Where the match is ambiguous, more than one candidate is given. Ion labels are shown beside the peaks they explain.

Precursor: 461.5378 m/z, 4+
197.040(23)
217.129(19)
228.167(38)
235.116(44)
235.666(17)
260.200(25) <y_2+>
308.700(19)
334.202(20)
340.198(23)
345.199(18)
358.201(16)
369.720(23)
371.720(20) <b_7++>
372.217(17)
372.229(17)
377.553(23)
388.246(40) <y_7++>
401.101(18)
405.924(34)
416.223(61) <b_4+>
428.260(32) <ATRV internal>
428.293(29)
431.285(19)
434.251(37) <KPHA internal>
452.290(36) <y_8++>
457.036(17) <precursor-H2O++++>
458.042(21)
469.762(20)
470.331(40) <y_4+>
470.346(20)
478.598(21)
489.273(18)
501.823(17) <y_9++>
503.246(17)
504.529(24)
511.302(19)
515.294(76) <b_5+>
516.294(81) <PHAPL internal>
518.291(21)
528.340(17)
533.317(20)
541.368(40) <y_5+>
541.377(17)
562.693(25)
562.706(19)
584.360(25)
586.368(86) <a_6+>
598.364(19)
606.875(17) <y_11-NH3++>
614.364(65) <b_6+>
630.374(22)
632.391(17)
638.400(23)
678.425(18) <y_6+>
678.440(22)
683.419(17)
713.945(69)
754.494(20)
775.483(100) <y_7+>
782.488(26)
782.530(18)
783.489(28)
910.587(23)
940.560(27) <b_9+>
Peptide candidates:
1) SATRVVQVVKPHAPLIK: near certain
Mods: none
Molecular formula: C84H147N25O21
Share of listed intensity explained: 45%
Cleavages seen: 11 of 16
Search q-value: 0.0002
Residues whose order the peaks leave open: S1-R4, P14-L15, I16-K17

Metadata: The biological material was derived from Mus musculus. Recorded for this sample: material: kidney; extract: endogenous peptide extract. The peptides were measured without protease digestion. The instrument was timsTOF HT.